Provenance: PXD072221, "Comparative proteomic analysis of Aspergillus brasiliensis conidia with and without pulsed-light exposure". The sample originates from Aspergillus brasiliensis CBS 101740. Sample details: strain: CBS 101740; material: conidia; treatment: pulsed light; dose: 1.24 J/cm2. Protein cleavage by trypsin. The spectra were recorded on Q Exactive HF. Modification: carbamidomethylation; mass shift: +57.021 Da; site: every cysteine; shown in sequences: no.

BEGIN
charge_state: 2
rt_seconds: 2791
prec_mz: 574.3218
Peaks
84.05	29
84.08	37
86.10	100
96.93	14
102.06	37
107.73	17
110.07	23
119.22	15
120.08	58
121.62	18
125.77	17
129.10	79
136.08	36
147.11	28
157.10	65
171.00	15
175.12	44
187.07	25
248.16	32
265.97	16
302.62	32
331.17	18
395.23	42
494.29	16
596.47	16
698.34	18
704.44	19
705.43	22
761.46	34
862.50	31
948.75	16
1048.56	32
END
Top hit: VGETGPLVFTK
Assignment confidence: 0.99
Modified residues: none | Molecular formula: C53H86N12O16 | Intensity explained: 66% | Protein match: FACT complex subunit (ASPBRDRAFT_195684, A0A1L9UN96) | Position in protein: 416-426 | Precursor neutral mass: 1146.629 Da
Fragment matches: imm(E-18) 84.05, imm(K-17) 84.08, imm(L/I) 86.10, imm(E) 102.06, imm(F) 120.08, a2 129.10, y1 147.11, b2 157.10, int. GE 187.07, y2 248.16, y3 395.23, y4 494.29, y6 704.44, y7 761.46, y8 862.50, y10 1048.56